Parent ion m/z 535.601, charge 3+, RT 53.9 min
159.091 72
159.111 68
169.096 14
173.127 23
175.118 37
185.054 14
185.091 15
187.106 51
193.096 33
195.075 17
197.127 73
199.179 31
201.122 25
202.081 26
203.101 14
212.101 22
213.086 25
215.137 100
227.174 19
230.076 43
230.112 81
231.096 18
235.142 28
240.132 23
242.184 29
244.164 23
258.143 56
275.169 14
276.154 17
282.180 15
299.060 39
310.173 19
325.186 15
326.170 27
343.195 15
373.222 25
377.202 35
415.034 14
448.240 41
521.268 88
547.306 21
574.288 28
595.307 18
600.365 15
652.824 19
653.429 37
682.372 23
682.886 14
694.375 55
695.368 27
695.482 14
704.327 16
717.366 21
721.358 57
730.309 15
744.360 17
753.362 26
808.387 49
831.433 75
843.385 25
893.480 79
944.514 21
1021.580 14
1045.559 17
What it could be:
- VSNDGSTLHFVATEK (prob. 99%)
Modified residues: none
Theoretical neutral mass: 1603.7842 Da
Cleavages seen: 12 of 14
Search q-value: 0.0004
Measured neutral mass: 1603.781 Da
Residues whose order the peaks leave open: G5-S6, E14-K15
What each peak is: 831.433 [y7]; 159.111 [a2]; 258.143 [y2-H2O]; 694.375 [y6]; 187.106 [b2]; 448.240 [y4]; 377.202 [y3]; 753.362 [y14 2+]; 547.306 [y5]; 944.514 [y8]; 652.824 [y12 2+]; 595.307 [y11 2+]; 1045.559 [y9]; 744.360 [y14-H2O 2+]; 276.154 [y2]; 169.096 [b2-H2O]

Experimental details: Digest: trypsin. Mass spectrometer used: Q Exactive.